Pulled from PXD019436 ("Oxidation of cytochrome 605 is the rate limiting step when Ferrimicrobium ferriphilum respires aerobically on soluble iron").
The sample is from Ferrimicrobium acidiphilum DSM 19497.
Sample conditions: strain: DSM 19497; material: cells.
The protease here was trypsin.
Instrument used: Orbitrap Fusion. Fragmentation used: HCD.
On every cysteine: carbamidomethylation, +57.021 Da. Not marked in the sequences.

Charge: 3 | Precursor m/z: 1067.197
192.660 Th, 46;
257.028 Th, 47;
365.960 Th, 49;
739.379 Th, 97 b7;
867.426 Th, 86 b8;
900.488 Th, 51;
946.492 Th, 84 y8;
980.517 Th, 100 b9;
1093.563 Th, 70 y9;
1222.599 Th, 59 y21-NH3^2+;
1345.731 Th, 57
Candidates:
- DRGDPVVQLSPPLVCESEQFDEMVAILR, uncertain, 60%